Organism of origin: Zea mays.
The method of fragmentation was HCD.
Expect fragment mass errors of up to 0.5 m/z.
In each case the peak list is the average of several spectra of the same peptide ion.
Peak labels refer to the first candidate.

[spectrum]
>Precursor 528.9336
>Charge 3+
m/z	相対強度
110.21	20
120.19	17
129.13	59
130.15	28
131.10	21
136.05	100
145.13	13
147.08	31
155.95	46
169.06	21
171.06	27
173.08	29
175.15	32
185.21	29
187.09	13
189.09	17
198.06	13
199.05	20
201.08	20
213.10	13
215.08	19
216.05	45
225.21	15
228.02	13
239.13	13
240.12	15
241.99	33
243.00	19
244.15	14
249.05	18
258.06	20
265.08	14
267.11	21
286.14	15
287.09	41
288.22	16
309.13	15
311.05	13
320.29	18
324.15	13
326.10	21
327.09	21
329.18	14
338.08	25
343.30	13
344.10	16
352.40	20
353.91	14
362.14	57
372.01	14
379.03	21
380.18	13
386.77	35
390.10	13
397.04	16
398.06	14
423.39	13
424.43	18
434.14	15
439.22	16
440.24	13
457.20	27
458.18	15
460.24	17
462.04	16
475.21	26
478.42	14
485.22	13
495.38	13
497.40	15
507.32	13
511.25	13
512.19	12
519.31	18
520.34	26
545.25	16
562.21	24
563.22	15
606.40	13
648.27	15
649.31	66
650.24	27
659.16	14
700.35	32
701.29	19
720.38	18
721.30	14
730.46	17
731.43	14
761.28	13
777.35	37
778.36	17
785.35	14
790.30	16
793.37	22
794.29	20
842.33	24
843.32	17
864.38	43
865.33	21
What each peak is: 147.08: y1 +K; 362.14: y3 +SQ; 475.21: y4 +I; 562.21: y5 +S; 649.31: y6 +S; 720.38: y7 +A; 777.35: y8 +G; 864.38: y9 +S; 241.99: b2 +IQ; 329.18: b3 +S; 457.20: b4 +Q; 129.13: y1-H2O; 258.06: y2-NH3; 344.10: y3-H2O; 545.25: y5-NH3; 439.22: b4-H2O; 136.05: imm(Y); 650.24: y6 13C; 778.36: y8 13C
Possible sequences:
#1 IQSQYTSGASSISQK (0.99)
Chemical formula: C66H109N19O26
Explained intensity: 30%
Bonds covered: 11 of 14